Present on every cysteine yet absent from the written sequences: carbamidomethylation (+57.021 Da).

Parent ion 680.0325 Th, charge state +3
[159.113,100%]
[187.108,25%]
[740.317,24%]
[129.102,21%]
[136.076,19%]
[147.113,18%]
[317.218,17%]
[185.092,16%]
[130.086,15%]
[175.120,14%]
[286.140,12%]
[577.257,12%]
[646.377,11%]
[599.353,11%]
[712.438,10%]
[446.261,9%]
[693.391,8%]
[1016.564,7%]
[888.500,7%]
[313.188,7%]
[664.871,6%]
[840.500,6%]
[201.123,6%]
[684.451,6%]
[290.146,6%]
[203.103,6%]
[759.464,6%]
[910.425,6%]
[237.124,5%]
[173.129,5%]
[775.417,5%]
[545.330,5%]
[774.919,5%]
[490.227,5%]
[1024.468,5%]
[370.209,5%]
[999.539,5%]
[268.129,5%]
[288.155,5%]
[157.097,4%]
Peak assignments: 147.113 (y1) | 317.218 (y3) | 159.113 (y3(2+)) | 446.261 (y4) | 545.330 (y5) | 646.377 (y6) | 759.464 (y7) | 888.500 (y8) | 1016.564 (y9) | 664.871 (y12(2+)) | 693.391 (y13(2+)) | 774.919 (y14(2+)) | 187.108 (b2) | 288.155 (b3) | 129.102 (y1-18) | 130.086 (y1-17) | 999.539 (y9-17) | 157.097 (internal-PS-28) | 173.129 (internal-VT-28) | 185.092 (internal-PS) | 201.123 (internal-VT) | 203.103 (internal-TT) | 268.129 (internal-VEG-18) | 286.140 (internal-VEG) | 313.188 (internal-PSK) | 370.209 (internal-GPSK) | 136.076 (imm. Y) | 775.417 (y14(2+) 13C)
First choice: SVTTTYGPSKQEITVEGLK
Match confidence: confident
Formula: C89H148N22O32; Calculated mass: 2037.0630 Da; Precursor error: +6.2 ppm; Matched intensity: 77%; Cleavages seen: 13 of 18; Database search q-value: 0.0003; Protein: Uncharacterized protein (TDE_1585, Q73MC4); Species: Treponema denticola
Another precursor seems to contribute: IRELSIQSSNGIYSAEDR/3 at m/z 680.01, with 175.120 (y1) | 290.146 (y2) | 490.227 (y4) | 577.257 (y5) | 599.353 (b5) | 712.438 (b6) | 740.317 (y6) | 840.500 (b7) | 910.425 (y8) | 1024.468 (y9)

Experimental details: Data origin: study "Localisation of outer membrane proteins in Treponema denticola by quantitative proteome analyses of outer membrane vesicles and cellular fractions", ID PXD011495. Species of origin: Treponema denticola ATCC 35405. Experimental condition: strain: ATCC 35405. Proteolysis: trypsin. Which instrument and fragmentation? Q Exactive and HCD.